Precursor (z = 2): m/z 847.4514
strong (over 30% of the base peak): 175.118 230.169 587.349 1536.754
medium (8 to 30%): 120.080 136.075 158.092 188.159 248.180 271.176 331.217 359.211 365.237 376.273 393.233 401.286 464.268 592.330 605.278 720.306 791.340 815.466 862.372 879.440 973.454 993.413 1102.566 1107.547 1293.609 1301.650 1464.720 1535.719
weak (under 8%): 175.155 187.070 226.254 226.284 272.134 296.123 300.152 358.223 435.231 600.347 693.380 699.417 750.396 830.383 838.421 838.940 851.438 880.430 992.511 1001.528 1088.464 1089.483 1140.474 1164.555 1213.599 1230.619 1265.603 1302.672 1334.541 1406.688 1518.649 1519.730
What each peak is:
y_1 +R 175.118
y_3 +LL 401.286
y_5 +GE 587.349
y_7 +ID 815.466
y_9 +GE 1001.528
y_10 +T 1102.566
y_11 +Q 1230.619
y_12 +A 1301.650
b_1 +[TMT6plex]-Y 393.233
b_2 +A 464.268
b_3 +Q 592.330
b_4 +T 693.380
b_5 +G 750.396
b_6 +E 879.440
b_7 +I 992.511
b_8 +D 1107.547
b_9 +G 1164.555
b_10 +E 1293.609
b_11 +L 1406.688
y_1-NH3 158.092
y_2-NH3 271.176
y_11-NH3 1213.599
a_1 365.237
a_6 851.438
precursor-NH3²⁺ 838.940
int(GE) 187.070
int(GEI) 300.152
Imm-Y 136.075
cleaved tag 230.169
Best match: [TMT6plex]-YAQTGEIDGELLR
Confidence in the match: 99%
Theoretical neutral mass: 1692.8886 Da; Mass error: -0.2 ppm; Intensity explained: 60%; Bond coverage: 12 of 12; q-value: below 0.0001; From protein: Microtubule cross-linking factor 3 (MTCL3, Q5TF21); Taxon: Homo sapiens; Precursor neutral mass: 1692.888 Da; Stretches of unproven order: none

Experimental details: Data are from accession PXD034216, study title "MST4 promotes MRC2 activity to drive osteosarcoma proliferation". Material from Homo sapiens was analysed. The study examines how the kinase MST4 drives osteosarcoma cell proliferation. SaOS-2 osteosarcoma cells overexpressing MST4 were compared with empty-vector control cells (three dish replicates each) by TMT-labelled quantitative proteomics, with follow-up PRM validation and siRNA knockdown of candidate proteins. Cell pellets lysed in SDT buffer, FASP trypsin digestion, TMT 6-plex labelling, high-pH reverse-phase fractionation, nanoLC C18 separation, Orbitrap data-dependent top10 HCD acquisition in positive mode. The sample: strain: SaOS-2; material: osteosarcoma cells; tmt mix: MST4 overexpression and empty vector control, three replicates each. Proteins were subjected to digestion with trypsin. Tandem mass spectra were obtained on Orbitrap Fusion by means of HCD fragmentation.